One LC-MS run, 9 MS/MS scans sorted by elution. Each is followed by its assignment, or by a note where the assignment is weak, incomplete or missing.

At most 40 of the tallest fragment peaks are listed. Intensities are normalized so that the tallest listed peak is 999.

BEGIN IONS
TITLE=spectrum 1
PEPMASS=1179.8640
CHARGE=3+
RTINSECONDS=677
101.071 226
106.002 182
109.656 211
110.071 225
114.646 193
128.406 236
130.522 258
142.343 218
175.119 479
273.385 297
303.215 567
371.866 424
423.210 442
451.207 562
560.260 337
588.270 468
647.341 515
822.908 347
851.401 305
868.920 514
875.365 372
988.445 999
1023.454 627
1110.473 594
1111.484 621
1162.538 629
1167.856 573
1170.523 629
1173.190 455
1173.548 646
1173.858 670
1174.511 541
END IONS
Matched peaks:
| m/z | ion |
|---|---|
| 175.119 | y(1) |
| 303.215 | y(2) |
| 1023.454 | y(8) |
| 868.920 | y(16) 2+ |
| 451.207 | b(5) |
| 588.270 | b(6) |
| 988.445 | b(10) |
| 1162.538 | b(24)-NH3 2+ |
| 423.210 | a(5) |
| 1173.858 | precursor-H2O 3+ |
| 101.071 | imm Q |
| 110.071 | imm H |
Proposed peptide: GGQAHHGTQNPSQDQGNSPSGKGLSSQC[+57.0215]SN[+0.9840]TEKR
Probability correct: 0.30
Other contenders: GGQAHHGTQNPSQDQGNSPSGKGLSSQ[+0.9840]C[+57.0215]SNTEKR (0.25); something unlisted (0.45)

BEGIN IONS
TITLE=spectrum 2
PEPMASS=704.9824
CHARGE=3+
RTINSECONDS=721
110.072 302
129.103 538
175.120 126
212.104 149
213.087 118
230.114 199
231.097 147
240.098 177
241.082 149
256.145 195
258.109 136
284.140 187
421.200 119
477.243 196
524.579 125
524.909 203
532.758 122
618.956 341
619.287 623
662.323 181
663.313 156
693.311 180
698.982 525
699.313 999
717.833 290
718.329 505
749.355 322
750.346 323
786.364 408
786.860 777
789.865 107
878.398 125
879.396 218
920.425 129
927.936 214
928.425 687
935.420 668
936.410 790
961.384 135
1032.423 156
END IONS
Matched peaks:
| m/z | ion |
|---|---|
| 175.120 | y(1) |
| 477.243 | y(4) |
| 663.313 | y(6) |
| 750.346 | y(7) |
| 879.396 | y(8) |
| 936.410 | y(9) |
| 532.758 | y(10) 2+ |
| 718.329 | y(14) 2+ |
| 786.860 | y(15) 2+ |
| 928.425 | y(17) 2+ |
| 619.287 | y(17) 3+ |
| 258.109 | b(2) |
| 240.098 | b(2)-H2O |
| 241.082 | b(2)-NH3 |
| 961.384 | b(8)-NH3 |
| 1032.423 | b(9)-NH3 |
| 230.114 | a(2) |
| 698.982 | precursor-H2O 3+ |
| 699.313 | precursor-NH3 3+ |
| 256.145 | internal PW-CO |
| 284.140 | internal PW |
| 421.200 | internal PWH |
| 110.072 | imm H |
Proposed peptide: QEPWHGENAKGESGQ[+0.9840]STNR
Probability correct: 0.85
Other contenders: QEPWHGENAKGESGQSTN[+0.9840]R (0.05)

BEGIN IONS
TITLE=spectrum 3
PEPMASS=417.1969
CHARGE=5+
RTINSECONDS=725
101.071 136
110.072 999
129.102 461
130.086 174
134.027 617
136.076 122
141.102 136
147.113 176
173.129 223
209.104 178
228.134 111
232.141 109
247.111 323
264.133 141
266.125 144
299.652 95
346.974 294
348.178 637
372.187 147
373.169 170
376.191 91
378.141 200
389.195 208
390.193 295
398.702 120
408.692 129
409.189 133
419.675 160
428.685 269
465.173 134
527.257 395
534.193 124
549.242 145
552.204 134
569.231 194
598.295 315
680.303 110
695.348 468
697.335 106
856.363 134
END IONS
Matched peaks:
| m/z | ion |
|---|---|
| 147.113 | y(1) |
| 527.257 | y(4) |
| 264.133 | y(4) 2+ |
| 598.295 | y(5) |
| 299.652 | y(5) 2+ |
| 695.348 | y(6) |
| 348.178 | y(6) 2+ |
| 129.102 | y(1)-H2O |
| 130.086 | y(1)-NH3 |
| 372.187 | y(3)-H2O |
| 373.169 | y(3)-NH3 |
| 419.675 | y(7)-NH3 2+ |
| 378.141 | b(3)-H2O |
| 465.173 | b(4)-H2O |
| 552.204 | b(5)-H2O |
| 680.303 | b(6)-H2O |
| 549.242 | b(10)-NH3 2+ |
| 209.104 | internal AH |
| 266.125 | internal HQ |
| 101.071 | imm Q |
| 110.072 | imm H |
Proposed peptide: EEHSSKVQ[+0.9840]TSLC[+57.0215]PAHQDK
Probability correct: 0.90

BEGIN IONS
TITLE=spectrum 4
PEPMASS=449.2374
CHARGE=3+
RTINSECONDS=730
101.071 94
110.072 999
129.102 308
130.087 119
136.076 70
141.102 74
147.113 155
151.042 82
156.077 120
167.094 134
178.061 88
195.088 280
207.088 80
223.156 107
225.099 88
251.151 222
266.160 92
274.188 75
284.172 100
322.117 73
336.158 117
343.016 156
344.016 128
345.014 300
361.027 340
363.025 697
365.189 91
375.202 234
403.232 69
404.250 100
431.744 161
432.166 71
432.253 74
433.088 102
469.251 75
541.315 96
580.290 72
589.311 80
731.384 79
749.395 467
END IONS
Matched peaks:
| m/z | ion |
|---|---|
| 147.113 | y(1) |
| 589.311 | y(10) 2+ |
| 129.102 | y(1)-H2O |
| 130.087 | y(1)-NH3 |
| 141.102 | a(2) |
| 101.071 | imm Q |
| 110.072 | imm H |
Proposed peptide: PAHQDKLQHGSK
Probability correct: 0.45
Other contenders: something unlisted (0.55)

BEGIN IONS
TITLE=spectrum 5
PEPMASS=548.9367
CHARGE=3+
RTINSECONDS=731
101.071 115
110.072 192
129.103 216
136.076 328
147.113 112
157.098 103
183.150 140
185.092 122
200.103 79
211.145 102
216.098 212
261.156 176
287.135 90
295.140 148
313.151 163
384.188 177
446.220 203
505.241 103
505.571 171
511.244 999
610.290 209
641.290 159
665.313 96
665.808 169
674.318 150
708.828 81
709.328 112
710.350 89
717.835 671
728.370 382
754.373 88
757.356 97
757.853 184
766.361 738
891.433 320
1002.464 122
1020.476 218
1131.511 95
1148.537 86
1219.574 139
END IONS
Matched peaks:
| m/z | ion |
|---|---|
| 147.113 | y(1) |
| 261.156 | y(2) |
| 728.370 | y(6) |
| 891.433 | y(7) |
| 446.220 | y(7) 2+ |
| 1020.476 | y(8) |
| 1148.537 | y(9) |
| 1219.574 | y(10) |
| 610.290 | y(10) 2+ |
| 674.318 | y(11) 2+ |
| 717.835 | y(12) 2+ |
| 766.361 | y(13) 2+ |
| 511.244 | y(13) 3+ |
| 211.145 | b(2) |
| 754.373 | b(7) |
| 129.103 | y(1)-H2O |
| 1002.464 | y(8)-H2O |
| 1131.511 | y(9)-NH3 |
| 665.313 | y(11)-H2O 2+ |
| 665.808 | y(11)-NH3 2+ |
| 708.828 | y(12)-H2O 2+ |
| 709.328 | y(12)-NH3 2+ |
| 757.356 | y(13)-H2O 2+ |
| 757.853 | y(13)-NH3 2+ |
| 183.150 | a(2) |
| 157.098 | internal PS-CO |
| 185.092 | internal PS |
| 200.103 | internal QA |
| 216.098 | internal SQ |
| 287.135 | internal SQA |
| 295.140 | internal PSQ-H2O |
| 313.151 | internal PSQ |
| 384.188 | internal PSQA |
| 641.290 | internal PSQAQE |
| 101.071 | imm Q |
| 110.072 | imm H |
| 136.076 | imm Y |
Proposed peptide: IPSQAQEYGH[+15.9949]KENK
Probability correct: 0.70
Other contenders: something unlisted (0.30)

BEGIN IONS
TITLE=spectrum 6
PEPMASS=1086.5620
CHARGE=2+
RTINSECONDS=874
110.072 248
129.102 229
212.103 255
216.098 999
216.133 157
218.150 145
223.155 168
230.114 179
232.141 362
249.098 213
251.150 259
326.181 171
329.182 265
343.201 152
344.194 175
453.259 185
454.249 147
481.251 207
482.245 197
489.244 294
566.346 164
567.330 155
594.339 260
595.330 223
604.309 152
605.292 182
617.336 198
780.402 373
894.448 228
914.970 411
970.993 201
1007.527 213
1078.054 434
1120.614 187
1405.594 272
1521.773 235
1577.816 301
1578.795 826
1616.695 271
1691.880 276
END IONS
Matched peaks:
| m/z | ion |
|---|---|
| 232.141 | y(2) |
| 489.244 | y(4) |
| 617.336 | y(5) |
| 780.402 | y(6) |
| 894.448 | y(7) |
| 1007.527 | y(8) |
| 1120.614 | y(9) |
| 1521.773 | y(13) |
| 1578.795 | y(14) |
| 1691.880 | y(15) |
| 914.970 | y(16) 2+ |
| 216.133 | b(2) |
| 344.194 | b(3) |
| 481.251 | b(4) |
| 594.339 | b(5) |
| 970.993 | b(17) 2+ |
| 326.181 | b(3)-H2O |
| 453.259 | a(4) |
| 566.346 | a(5) |
| 1078.054 | precursor-NH3 2+ |
| 216.098 | internal SQ |
| 223.155 | internal HL-CO |
| 251.150 | internal HL |
| 110.072 | imm H |
Proposed peptide: SKQHLGGSQQ[+0.9840]LLNYKQEGR
Probability correct: 0.50
Other contenders: SKQHLGGSQ[+0.9840]QLLNYKQEGR (0.45)

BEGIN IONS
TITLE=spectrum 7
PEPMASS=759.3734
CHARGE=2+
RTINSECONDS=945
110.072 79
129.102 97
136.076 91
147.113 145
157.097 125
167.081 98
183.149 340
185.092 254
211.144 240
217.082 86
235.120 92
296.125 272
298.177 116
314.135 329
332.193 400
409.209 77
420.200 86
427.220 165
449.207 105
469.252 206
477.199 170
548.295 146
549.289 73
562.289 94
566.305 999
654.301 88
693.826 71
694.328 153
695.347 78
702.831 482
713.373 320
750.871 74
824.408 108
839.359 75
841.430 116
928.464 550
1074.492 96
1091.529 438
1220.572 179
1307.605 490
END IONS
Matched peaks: nothing assigned
Proposed peptide: unassigned

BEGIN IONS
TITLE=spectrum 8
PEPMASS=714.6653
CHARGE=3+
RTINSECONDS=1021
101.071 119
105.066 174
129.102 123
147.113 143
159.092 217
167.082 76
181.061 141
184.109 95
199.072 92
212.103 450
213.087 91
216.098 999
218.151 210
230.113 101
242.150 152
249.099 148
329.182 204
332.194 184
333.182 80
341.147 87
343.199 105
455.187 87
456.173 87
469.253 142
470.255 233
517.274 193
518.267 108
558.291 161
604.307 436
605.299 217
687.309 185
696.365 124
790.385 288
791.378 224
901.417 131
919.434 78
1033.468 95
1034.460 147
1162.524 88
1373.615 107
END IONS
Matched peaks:
| m/z | ion |
|---|---|
| 147.113 | y(1) |
| 218.151 | y(2) |
| 332.194 | y(3) |
| 517.274 | y(5) |
| 604.307 | y(6) |
| 790.385 | y(7) |
| 919.434 | y(8) |
| 1034.460 | y(9) |
| 1162.524 | y(10) |
| 1373.615 | y(12) |
| 687.309 | y(12) 2+ |
| 216.098 | b(2) |
| 329.182 | b(3) |
| 558.291 | b(5) |
| 129.102 | y(1)-H2O |
| 901.417 | y(8)-H2O |
| 199.072 | b(2)-NH3 |
| 184.109 | internal PN-CO |
| 212.103 | internal PN |
| 230.113 | internal QT |
| 242.150 | internal QI |
| 343.199 | internal IQT |
| 455.187 | internal PNQD |
| 101.071 | imm Q |
| 159.092 | imm W |
Proposed peptide: SQIQTPNPNQDQ[+0.9840]WSGQNAK
Probability correct: 0.80
Other contenders: SQIQTPNPNQ[+0.9840]DQWSGQNAK (0.10)

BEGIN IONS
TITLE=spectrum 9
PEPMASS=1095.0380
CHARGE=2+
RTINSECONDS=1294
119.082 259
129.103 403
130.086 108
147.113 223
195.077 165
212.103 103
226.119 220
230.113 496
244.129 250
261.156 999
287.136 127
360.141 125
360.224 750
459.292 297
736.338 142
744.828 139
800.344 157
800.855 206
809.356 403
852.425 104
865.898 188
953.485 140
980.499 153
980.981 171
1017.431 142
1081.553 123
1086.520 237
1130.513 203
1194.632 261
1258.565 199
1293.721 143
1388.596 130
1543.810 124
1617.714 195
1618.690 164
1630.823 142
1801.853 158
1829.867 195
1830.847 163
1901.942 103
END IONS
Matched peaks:
| m/z | ion |
|---|---|
| 147.113 | y(1) |
| 261.156 | y(2) |
| 360.224 | y(3) |
| 459.292 | y(4) |
| 953.485 | y(8) |
| 1081.553 | y(9) |
| 1194.632 | y(10) |
| 1293.721 | y(11) |
| 1543.810 | y(13) |
| 1630.823 | y(14) |
| 980.499 | y(18) 2+ |
| 230.113 | b(2) |
| 287.136 | b(3) |
| 1617.714 | b(15) |
| 1829.867 | b(17) |
| 129.103 | y(1)-H2O |
| 130.086 | y(1)-NH3 |
| 244.129 | y(2)-NH3 |
| 212.103 | b(2)-H2O |
| 1801.853 | a(17) |
| 1086.520 | precursor-NH3 2+ |
Proposed peptide: TQGGSQSSYVLQTEELVVNK + a sodium ion in place of a proton (+21.982 Da) (site open)
Probability correct: 0.90

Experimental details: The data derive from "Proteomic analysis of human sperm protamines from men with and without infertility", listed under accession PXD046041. Sample from Homo sapiens. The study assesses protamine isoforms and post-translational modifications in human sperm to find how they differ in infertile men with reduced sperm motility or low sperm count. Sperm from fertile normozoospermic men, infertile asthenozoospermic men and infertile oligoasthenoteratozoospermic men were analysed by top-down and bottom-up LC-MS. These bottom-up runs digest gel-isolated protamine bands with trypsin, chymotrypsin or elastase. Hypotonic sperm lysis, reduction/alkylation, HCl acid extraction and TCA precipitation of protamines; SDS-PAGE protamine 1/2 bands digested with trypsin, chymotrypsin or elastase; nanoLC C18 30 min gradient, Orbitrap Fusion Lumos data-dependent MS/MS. The sample: material: sperm; extract: acid-extracted protamines, gel bands of protamine 1 and 2. The digestion used trypsin. Spectra were acquired on Orbitrap Fusion Lumos.